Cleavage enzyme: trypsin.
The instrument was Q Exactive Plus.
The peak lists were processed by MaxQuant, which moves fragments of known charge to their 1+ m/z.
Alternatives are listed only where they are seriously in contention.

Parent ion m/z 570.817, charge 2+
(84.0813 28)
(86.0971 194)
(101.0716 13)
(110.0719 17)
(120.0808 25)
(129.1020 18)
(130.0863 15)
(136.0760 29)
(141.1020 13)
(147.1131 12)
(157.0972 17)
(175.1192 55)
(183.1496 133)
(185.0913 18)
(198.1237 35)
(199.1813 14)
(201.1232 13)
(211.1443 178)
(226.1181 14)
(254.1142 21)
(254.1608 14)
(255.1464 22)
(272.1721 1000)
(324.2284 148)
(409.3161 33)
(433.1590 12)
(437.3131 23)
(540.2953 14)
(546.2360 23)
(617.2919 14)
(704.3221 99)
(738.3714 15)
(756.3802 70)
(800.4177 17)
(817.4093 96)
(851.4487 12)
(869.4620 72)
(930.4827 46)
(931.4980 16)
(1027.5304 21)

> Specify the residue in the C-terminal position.
R, that is, arginine.

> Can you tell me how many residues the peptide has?
Peptide length = 10 residues.

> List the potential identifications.
1. LPLLSETDPR	0.99

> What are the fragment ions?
{"272.1721": "y2", "86.0971": "immonium L/I", "211.1443": "b2", "324.2284": "b3", "183.1496": "a2", "704.3221": "y6", "817.4093": "y7", "869.4620": "b8", "175.1192": "y1", "930.4827": "y8", "409.3161": "a4", "437.3131": "b4", "255.1464": "y2-NH3", "254.1608": "y2-H2O", "617.2919": "y5", "201.1232": "internal-LS", "851.4487": "b8-H2O", "433.1590": "internal-SETD"}

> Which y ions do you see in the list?
y1, y2, y5, y6, y7 and y8.